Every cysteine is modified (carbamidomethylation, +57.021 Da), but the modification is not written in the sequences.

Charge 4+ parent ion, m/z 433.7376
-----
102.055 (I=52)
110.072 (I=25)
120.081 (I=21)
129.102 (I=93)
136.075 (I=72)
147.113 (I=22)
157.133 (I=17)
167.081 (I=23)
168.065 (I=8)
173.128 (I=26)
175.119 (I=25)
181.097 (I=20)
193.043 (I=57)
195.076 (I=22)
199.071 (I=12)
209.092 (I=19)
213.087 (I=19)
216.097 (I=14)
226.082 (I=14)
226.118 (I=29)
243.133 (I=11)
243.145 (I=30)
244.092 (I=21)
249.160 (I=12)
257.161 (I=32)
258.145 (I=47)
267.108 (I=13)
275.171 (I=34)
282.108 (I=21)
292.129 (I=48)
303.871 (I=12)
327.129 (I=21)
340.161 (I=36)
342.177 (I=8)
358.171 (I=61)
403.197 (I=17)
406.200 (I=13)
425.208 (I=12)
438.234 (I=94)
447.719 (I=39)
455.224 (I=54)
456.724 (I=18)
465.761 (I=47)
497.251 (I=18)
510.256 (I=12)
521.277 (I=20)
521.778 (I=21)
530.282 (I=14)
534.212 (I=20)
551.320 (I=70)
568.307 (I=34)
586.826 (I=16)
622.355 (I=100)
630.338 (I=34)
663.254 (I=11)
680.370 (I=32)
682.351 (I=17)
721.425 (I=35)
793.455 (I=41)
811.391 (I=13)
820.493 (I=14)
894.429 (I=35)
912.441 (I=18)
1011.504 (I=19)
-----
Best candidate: NKDPLNETVVALYQK
Confidence in the match: 0.99
Molecular formula: C77H126N20O25
Theoretical neutral mass: 1730.9203 Da
Mass error: +0.6 ppm
Cleavages seen: 13 of 14
Species: Homo sapiens
Observed mass: 1730.921 Da
Matched peaks: y1 +K 147.11; y2 +Q 275.17; y3 +Y 438.23; y4 +L 551.32; y5 +A 622.36; y6 +V 721.43; y7 +V 820.49; b2 +NK 243.15; b3 +D 358.17; b4 +P 455.22; b5 +L 568.31; b6 +N 682.35; b7 +E 811.39; b7 2+ 406.20; b8 +T 912.44; b8 2+ 456.72; b9 +V 1011.50; y1-H2O 129.10; y2-H2O 257.16; y2-NH3 258.15; b2-NH3 226.12; b3-H2O 340.16; b8-H2O 894.43; b8-H2O 2+ 447.72; b9-H2O 2+ 497.25; int DP 213.09; int NE-CO 216.10; int NE-H2O 226.08; int NE 244.09; int YQ 292.13; immonium E 102.06; immonium Y 136.08

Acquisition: This sample is of Homo sapiens origin. Conditions of this sample: material: right atrium biopsy; clinical group: mitral valve regurgitation; fraction: 8. The protease here was trypsin. The fragmentation method was HCD, and the measurements were made on Q Exactive.